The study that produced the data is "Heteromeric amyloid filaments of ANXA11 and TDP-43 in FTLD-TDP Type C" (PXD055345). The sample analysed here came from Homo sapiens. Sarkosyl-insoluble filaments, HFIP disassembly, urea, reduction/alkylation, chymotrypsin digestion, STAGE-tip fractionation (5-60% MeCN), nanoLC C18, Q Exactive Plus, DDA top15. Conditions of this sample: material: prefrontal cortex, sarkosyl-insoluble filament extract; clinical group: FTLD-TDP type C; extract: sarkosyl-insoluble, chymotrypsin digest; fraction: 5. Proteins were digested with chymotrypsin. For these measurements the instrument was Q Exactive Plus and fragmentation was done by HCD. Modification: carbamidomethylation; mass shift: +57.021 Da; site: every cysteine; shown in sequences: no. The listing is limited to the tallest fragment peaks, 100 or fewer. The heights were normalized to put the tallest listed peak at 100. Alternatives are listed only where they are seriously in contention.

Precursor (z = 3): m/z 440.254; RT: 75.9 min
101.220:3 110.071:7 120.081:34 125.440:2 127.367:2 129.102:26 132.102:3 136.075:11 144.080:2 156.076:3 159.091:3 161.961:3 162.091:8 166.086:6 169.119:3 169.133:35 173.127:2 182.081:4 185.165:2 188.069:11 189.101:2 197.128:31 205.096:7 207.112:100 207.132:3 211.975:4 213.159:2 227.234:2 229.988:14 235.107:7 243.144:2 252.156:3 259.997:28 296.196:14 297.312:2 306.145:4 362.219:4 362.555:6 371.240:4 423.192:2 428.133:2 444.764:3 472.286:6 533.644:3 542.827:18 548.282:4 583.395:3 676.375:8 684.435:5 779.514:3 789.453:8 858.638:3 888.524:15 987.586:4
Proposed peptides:
- SFPVVIKNKTW (confident, 99%)
Formula: C64H99N15O15
Calculated monoisotopic mass: 1317.7445 Da
Protein's organism: Homo sapiens
Measured neutral mass: 1317.740 Da
Assigned peaks: 207.112 a(2), 169.133 internal PV-CO, 120.081 Imm-F, 197.128 internal PV, 542.827 y(9)++, 888.524 y(7), 296.196 internal PVV, 789.453 y(6), 676.375 y(5), 235.107 b(2), 205.096 y(1), 472.286 internal KNKT, 362.219 y(9)+++, 548.282 y(4), 371.240 internal KNK, 987.586 y(8), 306.145 y(2), 159.091 Imm-W, 444.764 y(7)++, 185.165 internal VI-CO, 213.159 internal VI, 243.144 internal KN